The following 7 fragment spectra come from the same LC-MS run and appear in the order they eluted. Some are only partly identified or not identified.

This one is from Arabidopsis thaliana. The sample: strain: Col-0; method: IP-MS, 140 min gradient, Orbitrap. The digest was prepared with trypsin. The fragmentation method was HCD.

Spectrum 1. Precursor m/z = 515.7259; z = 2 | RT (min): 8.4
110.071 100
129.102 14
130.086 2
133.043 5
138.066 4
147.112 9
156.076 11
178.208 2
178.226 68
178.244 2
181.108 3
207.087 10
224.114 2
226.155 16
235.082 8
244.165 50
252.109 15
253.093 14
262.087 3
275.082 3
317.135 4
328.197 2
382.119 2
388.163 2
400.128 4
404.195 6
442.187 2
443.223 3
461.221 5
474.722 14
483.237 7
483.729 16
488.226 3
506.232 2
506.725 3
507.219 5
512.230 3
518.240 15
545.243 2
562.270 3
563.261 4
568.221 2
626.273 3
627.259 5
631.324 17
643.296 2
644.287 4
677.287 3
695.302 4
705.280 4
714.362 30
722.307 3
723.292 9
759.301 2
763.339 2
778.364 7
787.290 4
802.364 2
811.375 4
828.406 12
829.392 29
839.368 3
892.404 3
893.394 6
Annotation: 147.112 is y1, 244.165 is y2, 404.195 is y3, 461.221 is y4, 518.240 is y5, 631.324 is y6, 778.364 is y7, 893.394 is y8, 253.093 is b2, 400.128 is b3, 627.259 is b6, 787.290 is b7, 129.102 is y1-H2O, 130.086 is y1-NH3, 226.155 is y2-H2O, 714.362 is y7-CH4SO, 829.392 is y8-CH4SO, 235.082 is b2-H2O, 382.119 is b3-H2O, 563.261 is b6-CH4SO, 723.292 is b7-CH4SO, 483.729 is prec-CH4SO^2, 506.725 is prec-H2O^2, 507.219 is prec-NH3^2, 275.082 is int. GGC(cam), 388.163 is int. LGGC(cam), 110.071 is Imm-H, 133.043 is Imm-C(cam)
Putative peptide: HN(deam)M(ox)LGGC(cam)PK
Match probability: 0.99
Elemental formula: C41H67N13O14S2; Calculated mass: 1029.4372 Da

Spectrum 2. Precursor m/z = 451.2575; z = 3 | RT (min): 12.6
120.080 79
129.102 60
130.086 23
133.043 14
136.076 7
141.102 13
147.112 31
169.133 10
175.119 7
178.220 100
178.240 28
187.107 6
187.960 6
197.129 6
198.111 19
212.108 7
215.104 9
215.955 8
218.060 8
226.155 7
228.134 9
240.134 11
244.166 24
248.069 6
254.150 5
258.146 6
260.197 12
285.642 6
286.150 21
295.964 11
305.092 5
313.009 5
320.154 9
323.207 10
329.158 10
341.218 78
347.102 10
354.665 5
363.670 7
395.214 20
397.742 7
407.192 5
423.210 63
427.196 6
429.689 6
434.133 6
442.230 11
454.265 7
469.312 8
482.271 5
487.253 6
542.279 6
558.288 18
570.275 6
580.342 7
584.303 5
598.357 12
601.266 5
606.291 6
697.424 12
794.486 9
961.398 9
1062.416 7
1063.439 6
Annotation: 147.112 is y1, 244.166 is y2, 341.218 is y3, 469.312 is y4, 598.357 is y5, 697.424 is y6, 397.742 is y7^2, 487.253 is b4, 558.288 is b5, 442.230 is b8^2, 129.102 is y1-H2O, 130.086 is y1-NH3, 226.155 is y2-H2O, 323.207 is y3-H2O, 580.342 is y5-H2O, 454.265 is int. PVEK
Putative peptide: (cam)-SKVDAPVEKPPK
Match probability: 0.60
Next best: SK(cam)VDAPVEKPPK (0.10)

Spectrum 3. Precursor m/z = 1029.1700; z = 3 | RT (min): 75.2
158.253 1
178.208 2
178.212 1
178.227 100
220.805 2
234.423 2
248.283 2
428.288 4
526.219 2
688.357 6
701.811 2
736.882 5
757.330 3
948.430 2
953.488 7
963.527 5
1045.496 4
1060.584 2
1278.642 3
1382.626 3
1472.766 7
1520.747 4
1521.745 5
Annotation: 428.288 is y4, 953.488 is y9, 1278.642 is y12, 688.357 is y13^2, 1472.766 is y14, 736.882 is y14^2, 757.330 is b13^2, 1382.626 is b12-NH3
Putative peptide: ARTDHM(ox)IQDDSLNVPPPVEPPTDDPIAK picked at isotope +1
Match probability: 0.60

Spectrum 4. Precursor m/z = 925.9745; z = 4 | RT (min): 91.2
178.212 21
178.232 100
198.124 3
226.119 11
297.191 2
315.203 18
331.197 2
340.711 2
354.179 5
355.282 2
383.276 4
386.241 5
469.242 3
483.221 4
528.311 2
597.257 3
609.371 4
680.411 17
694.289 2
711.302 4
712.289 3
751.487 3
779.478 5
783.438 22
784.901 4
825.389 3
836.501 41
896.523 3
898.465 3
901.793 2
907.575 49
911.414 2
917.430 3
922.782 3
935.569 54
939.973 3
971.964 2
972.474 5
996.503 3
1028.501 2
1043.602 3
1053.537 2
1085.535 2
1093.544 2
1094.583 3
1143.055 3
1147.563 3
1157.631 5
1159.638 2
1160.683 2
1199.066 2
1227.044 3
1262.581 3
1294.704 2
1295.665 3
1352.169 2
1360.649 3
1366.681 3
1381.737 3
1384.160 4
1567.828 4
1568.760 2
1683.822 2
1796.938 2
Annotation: 315.203 is y3, 386.241 is y4, 528.311 is y6, 783.438 is y9, 896.523 is y10, 1043.602 is y11, 1157.631 is y12, 1294.704 is y13, 1381.737 is y14, 898.465 is y18^2, 971.964 is y19^2, 1028.501 is y20^2, 1085.535 is y21^2, 922.782 is y26^3, 383.276 is b3, 609.371 is b5, 680.411 is b6, 340.711 is b6^2, 779.478 is b7, 836.501 is b8, 935.569 is b9, 1160.683 is b11, 297.191 is y3-H2O, 939.973 is y19-CH4SO^2, 1053.537 is y21-CH4SO^2, 1262.581 is y24-NH3^2, 355.282 is a3, 751.487 is a7, 907.575 is a9, 198.124 is int. PQ-CO, 226.119 is int. PQ, 354.179 is int. PQQ, 469.242 is int. PASAAA, 483.221 is int. PQQE, 972.474 is y19^2 13C
Putative peptide: RIIPEAVGVPQQENNIM(ox)IN(deam)GESHNFLPASAAAPAK
Match probability: 0.65

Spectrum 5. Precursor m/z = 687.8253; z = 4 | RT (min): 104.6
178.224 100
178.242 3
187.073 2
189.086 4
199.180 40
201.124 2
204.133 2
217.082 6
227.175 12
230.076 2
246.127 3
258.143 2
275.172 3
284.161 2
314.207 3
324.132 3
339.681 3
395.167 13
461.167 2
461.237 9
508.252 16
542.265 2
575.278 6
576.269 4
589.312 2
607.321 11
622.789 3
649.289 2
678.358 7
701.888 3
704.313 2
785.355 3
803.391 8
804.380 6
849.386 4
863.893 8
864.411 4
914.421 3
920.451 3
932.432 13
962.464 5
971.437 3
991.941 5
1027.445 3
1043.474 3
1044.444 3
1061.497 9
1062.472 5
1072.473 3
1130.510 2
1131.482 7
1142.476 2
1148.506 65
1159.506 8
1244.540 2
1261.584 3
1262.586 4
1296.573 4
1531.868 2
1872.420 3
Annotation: 204.133 is y2, 542.265 is y5, 785.355 is y7, 971.437 is y8, 1072.473 is y9, 1159.506 is y10, 1296.573 is y11, 863.893 is y15^2, 576.269 is y15^3, 920.451 is y16^2, 324.132 is b3, 395.167 is b4, 508.252 is b5, 607.321 is b6, 678.358 is b7, 339.681 is b7^2, 1142.476 is y10-NH3, 704.313 is y12-H2O^2, 991.941 is y17-NH3^2, 1027.445 is y18-NH3^2, 1062.472 is y19-H2O^2, 589.312 is b6-H2O
Putative peptide: HS(fo)AALVAAC(cam)ISTIEHSTWNESNHGK
Match probability: 0.55
Next best: (fo)-HSAALVAAC(cam)ISTIEHSTWNESNHGK (0.35)

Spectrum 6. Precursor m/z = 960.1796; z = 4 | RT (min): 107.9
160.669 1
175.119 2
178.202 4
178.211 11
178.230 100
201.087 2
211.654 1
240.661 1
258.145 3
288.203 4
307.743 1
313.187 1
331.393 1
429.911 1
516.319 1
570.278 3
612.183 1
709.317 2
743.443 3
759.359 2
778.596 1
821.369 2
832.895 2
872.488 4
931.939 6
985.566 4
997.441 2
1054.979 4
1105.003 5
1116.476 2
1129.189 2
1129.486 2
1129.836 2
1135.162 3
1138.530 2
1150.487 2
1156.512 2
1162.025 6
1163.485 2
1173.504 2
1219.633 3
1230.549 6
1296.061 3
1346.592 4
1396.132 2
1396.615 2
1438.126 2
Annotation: 175.119 is y1, 288.203 is y2, 570.278 is y9^2, 709.317 is y11^2, 931.939 is y15^2, 1054.979 is y17^2, 1162.025 is y19^2, 1230.549 is y20^2, 1296.061 is y21^2, 1346.592 is y22^2, 1396.132 is y23^2, 258.145 is b3, 1129.486 is b30^3
Putative peptide: SGILGENNNM(ox)VTMHDVMDAQFVYDNSRDESYLR picked at isotope +1
Match probability: 0.85
Elemental formula: C160H246N46O58S3; Calculated mass: 3835.6876 Da

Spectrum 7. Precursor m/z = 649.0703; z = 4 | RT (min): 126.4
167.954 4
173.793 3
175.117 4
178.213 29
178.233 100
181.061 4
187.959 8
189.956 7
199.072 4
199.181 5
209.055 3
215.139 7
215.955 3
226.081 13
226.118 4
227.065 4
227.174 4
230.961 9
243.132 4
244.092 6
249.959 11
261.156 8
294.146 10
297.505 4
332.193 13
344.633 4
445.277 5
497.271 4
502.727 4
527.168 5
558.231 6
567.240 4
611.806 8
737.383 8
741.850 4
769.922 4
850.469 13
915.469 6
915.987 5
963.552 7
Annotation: 261.156 is y2, 332.193 is y3, 445.277 is y4, 737.383 is y6, 850.469 is y7, 963.552 is y8, 915.469 is y16^2, 244.092 is b2, 226.081 is b2-H2O, 227.065 is b2-NH3
Putative peptide: ENLENYGAYHMGHLLLEYIANK picked at isotope +1
Match probability: 0.90
Elemental formula: C117H174N30O35S; Calculated mass: 2591.2479 Da